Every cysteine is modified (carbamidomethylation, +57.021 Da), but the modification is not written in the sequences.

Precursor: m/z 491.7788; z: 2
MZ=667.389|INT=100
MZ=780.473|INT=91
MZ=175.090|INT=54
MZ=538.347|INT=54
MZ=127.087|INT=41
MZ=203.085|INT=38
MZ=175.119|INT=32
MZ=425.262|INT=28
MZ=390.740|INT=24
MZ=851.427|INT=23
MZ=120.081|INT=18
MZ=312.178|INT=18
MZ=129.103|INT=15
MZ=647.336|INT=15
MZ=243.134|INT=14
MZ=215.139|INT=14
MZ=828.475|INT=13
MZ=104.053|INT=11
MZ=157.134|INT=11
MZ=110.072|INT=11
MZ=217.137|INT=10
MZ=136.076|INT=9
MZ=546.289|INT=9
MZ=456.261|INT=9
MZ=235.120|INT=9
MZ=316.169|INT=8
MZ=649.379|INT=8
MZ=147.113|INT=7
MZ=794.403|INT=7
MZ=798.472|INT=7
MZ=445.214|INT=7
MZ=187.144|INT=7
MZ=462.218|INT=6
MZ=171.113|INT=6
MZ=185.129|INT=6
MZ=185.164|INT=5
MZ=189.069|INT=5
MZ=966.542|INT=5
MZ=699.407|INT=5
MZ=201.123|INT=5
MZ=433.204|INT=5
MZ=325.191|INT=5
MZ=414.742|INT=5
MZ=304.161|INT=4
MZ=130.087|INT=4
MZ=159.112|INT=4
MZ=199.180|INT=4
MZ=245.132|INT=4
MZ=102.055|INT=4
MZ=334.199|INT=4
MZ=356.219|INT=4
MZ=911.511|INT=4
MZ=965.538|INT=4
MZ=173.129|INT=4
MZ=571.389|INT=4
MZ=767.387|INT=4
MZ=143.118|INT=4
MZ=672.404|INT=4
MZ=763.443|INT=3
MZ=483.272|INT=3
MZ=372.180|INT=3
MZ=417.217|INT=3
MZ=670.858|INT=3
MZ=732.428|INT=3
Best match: AMIELLHR - confident, 99%
PTMs: none
Molecular formula: C43H75N13O11S
Calculated monoisotopic mass: 981.5430 Da
Share of listed intensity explained: 65%
Bonds covered: 7 of 7
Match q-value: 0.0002
Protein match: Transcriptional activator HlyU (hlyU, P52695)
Position in protein: 94-101
Taxon: Vibrio cholerae
Residues whose order the peaks leave open: none
Labelled peaks:
- y5, 667.389
- y6, 780.473
- a2, 175.090
- y4, 538.347
- b2, 203.085
- y1, 175.119
- y3, 425.262
- y6^2, 390.740
- y2, 312.178
- int. IE, 243.134
- int. IE-CO, 215.139
- Imm-M, 104.053
- Imm-H, 110.072
- int. MI-CO, 217.137
- y7^2, 456.261
- b3, 316.169
- y5-H2O, 649.379
- b4, 445.214
- y5-H2O^2, 325.191
- int. MI, 245.132
- Imm-E, 102.055
- y5^2, 334.199
- int. IEL, 356.219
- y7, 911.511
- y6-NH3, 763.443
- a4, 417.217

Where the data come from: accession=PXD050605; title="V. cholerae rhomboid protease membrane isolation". Biological source: Vibrio cholerae O1 biovar El Tor str. N16961. The protein sample was treated with trypsin for digestion. Measured on Orbitrap Fusion Lumos.